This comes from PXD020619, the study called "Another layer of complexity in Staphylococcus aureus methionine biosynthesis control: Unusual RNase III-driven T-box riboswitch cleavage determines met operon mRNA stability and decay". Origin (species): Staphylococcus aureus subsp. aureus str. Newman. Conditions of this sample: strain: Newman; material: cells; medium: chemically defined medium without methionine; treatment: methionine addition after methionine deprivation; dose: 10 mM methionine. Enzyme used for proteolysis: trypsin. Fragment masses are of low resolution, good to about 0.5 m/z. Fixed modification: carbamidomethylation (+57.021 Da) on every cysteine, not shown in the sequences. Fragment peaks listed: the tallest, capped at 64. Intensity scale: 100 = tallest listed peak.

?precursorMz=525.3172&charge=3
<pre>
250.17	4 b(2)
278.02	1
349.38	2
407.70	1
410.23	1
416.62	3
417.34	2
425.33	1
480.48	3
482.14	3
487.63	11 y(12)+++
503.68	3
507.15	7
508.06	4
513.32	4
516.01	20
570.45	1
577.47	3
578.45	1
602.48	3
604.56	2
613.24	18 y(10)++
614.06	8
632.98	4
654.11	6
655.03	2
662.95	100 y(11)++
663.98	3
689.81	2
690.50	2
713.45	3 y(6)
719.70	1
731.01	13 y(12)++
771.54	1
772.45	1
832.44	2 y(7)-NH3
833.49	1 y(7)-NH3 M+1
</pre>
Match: IK[Label:13C(6)15N(2)]VYVNK[Label:13C(6)15N(2)]VEQTTK[Label:13C(6)15N(2)]
ID confidence: high, 99%
PTMs: a heavy SILAC label on K2, a heavy SILAC label on K7 and a heavy SILAC label on K13; Precursor mass error: -0.2 ppm; Bonds covered: 4 of 12; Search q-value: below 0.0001; From protein: Transcription termination/antitermination protein NusA (nusA, A0A0H3K8E2); Position in protein: 179-191; Stretches of unproven order: Y4-K7, V8-K13